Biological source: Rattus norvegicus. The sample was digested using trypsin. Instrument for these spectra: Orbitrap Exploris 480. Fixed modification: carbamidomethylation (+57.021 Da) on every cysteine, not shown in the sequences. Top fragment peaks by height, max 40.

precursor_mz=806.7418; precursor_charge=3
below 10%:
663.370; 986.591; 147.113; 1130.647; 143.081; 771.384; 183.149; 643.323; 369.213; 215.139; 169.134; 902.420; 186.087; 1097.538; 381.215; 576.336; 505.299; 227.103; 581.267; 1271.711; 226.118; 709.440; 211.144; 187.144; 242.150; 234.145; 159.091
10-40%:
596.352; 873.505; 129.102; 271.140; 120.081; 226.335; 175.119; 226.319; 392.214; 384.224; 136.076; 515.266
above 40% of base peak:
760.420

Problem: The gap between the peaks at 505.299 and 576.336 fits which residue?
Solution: For a gap of 71.037, the match is alanine (A), with residue mass 71.037.

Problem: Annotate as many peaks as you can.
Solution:
- 147.113: y1 +K
- 234.145: y2 +S
- 392.214: y4 +SA
- 505.299: y5 +L
- 576.336: y6 +A
- 663.370: y7 +S
- 760.420: y8 +P
- 873.505: y9 +L
- 986.591: y10 +I
- 1130.647: y12 +GS
- 143.081: b2 +AA
- 271.140: b3 +Q
- 384.224: b4 +L
- 515.266: b5 +M
- 643.323: b6 +Q
- 771.384: b7 +Q
- 902.420: b8 +M
- 129.102: y1-H2O
- 183.149: int. LP-CO
- 186.087: int. AN
- 211.144: int. LP
- 242.150: int. QL
- 369.213: int. LPSA

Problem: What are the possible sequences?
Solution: AAQLMQQMANSNGSILPSALSASK
Est. probability: 0.99

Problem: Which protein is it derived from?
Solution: BAR/IMD domain-containing adapter protein 2 (Baiap2, Q6GMN2), residues 240 to 263.

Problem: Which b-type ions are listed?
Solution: b2, b3, b4, b5, b6, b7 and b8.

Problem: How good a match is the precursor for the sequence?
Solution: Calculation gives m/z 806.7420, hence an error of -0.3 ppm.